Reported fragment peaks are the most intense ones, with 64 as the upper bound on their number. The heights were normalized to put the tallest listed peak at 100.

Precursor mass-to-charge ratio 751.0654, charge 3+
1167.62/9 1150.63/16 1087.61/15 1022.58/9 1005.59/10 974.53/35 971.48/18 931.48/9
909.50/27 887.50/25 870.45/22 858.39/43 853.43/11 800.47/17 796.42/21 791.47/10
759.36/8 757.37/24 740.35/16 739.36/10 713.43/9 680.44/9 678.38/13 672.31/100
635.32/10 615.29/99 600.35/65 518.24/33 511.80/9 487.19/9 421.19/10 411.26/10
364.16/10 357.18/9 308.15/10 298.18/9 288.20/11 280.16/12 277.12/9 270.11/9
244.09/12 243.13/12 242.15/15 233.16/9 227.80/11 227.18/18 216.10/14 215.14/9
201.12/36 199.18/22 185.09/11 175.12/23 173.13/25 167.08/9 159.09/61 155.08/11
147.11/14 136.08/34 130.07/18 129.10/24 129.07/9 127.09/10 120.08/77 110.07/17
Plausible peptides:
1. SLLEANEIPSLILWGPPGC(cam)GK, 99%
Chemical formula: C102H163N25O30S; Intensity explained: 55%; Backbone bonds with an ion: 12 of 20; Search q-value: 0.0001; Source protein: ATPase WRNIP1 (Wrnip1, Q91XU0); Protein positions: 249-269; Protein's organism: Mus musculus; Measured neutral mass: 2250.174 Da
Peak labels: 672.31: y7 | 615.29: y6 | 159.09: immonium W | 858.39: y8 | 201.12: b2 | 518.24: y5 | 173.13: a2 | 757.37: b7 | 129.10: y1-H2O | 199.18: internal LL-CO | 870.45: b8 | 971.48: y9 | 227.18: internal LL | 740.35: b7-NH3 | 147.11: y1 | 243.13: internal LE | 280.16: internal IPS-H2O | 853.43: b8-NH3 | 155.08: internal GP | 185.09: internal PS | 421.19: y4 | 411.26: internal IPSL | 364.16: y3 | 739.36: b7-H2O | 308.15: y6++ | 127.09: internal GP-CO | 167.08: internal PS-H2O | 357.18: internal NEI | 1167.62: b11 | 215.14: internal LE-CO | 298.18: internal IPS

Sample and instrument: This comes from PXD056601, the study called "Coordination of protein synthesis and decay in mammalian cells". Biological source: Mus musculus. Proteolytic enzyme: trypsin. Instrument used: Orbitrap Exploris 480. Fragmentation used: HCD.